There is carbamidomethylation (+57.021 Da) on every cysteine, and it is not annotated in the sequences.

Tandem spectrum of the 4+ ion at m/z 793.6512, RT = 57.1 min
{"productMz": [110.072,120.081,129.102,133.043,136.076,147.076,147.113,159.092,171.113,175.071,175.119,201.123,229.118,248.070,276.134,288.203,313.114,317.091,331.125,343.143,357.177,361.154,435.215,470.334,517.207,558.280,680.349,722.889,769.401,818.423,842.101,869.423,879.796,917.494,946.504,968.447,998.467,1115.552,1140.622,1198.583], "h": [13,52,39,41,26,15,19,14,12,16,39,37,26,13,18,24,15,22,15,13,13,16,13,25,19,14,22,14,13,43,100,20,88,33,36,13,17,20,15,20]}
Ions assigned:
y1	175.119
y7	869.423
y7++	435.215
y8	998.467
y10	1198.583
y17++	917.494
y21+++	769.401
y22+++	818.423
y23+++	842.101
y24+++	879.796
y26+++	946.504
b2	175.071
b3-H2O	317.091
b5-H2O	517.207
a2	147.076
internal LG	171.113
internal SL	201.123
internal SC	248.070
internal CSL-H2O	343.143
internal CSL	361.154
immonium H	110.072
immonium F	120.081
immonium C(cam)	133.043
Possible peptides: {"SSCSLIAFNSDRPGVLGVISLEGHEENKR": 0.90}
Mods: only the fixed ones
Calculated monoisotopic mass: 3170.5779 Da
Precursor error: -0.7 ppm
Cleavages seen: 11 of 28
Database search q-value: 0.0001
Neutral mass: 3170.576 Da
Order not shown by the fragments: S4-L5, N9-R12, P13-I19, S20-L21, G23-K28

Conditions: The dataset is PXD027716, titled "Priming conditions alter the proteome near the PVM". Sample from Mus musculus. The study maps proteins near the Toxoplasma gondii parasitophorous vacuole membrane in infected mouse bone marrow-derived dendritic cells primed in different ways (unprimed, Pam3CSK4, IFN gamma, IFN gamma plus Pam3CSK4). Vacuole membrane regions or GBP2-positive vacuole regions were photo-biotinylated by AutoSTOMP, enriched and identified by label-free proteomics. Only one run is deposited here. Conditions of this sample: strain: T. gondii ME49 expressing GFP and luciferase; material: bone marrow-derived dendritic cells; treatment: Toxoplasma gondii infection; time: 2 h post-infection. Protease used: trypsin. Instrument: Q Exactive HF, HCD.